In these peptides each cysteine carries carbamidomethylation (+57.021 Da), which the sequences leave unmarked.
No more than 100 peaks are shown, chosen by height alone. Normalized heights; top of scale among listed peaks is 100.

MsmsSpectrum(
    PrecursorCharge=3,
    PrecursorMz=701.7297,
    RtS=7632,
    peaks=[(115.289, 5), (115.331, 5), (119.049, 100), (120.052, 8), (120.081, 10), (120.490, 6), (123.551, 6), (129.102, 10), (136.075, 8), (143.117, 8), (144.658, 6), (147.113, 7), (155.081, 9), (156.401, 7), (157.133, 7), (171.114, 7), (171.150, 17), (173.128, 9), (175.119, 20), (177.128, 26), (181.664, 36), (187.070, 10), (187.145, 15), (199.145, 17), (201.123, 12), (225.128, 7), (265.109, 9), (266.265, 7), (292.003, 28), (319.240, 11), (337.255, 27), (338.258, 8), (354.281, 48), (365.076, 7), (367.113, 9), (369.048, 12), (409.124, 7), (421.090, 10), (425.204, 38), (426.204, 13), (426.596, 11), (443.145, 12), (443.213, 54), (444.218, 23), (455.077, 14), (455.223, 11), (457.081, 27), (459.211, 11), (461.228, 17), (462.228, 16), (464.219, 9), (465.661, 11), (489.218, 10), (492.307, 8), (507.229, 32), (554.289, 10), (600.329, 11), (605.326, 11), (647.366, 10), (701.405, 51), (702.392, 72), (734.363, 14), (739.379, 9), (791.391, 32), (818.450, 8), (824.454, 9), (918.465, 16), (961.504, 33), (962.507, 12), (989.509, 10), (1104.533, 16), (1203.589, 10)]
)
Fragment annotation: 175.119 -> y1 +R; 605.326 -> y5; 734.363 -> y6 +E; 791.391 -> y7 +G; 961.504 -> y9 +GI; 201.123 -> b2 +LS; 173.128 -> a2; 120.081 -> Imm-F; 962.507 -> y9 iso1
Likeliest peptide: LSIPFTTGLLVGIGETLSER
Match probability: 90%
PTMs: none | Elemental formula: C95H159N23O30 | Calculated monoisotopic mass: 2102.1623 Da | Precursor error: +2.4 ppm | Cleavages seen: 6 of 19 | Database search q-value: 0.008 | Protein: FO synthase (fbiC, P9WP77) | Residues: 251-270

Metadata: The sample was sourced from Mycobacterium tuberculosis H37Rv. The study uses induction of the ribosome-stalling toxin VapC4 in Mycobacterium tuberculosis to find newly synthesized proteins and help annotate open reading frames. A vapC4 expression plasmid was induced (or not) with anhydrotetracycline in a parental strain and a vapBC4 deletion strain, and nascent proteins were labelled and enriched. Proteolysis: trypsin. Data were collected on Orbitrap Eclipse.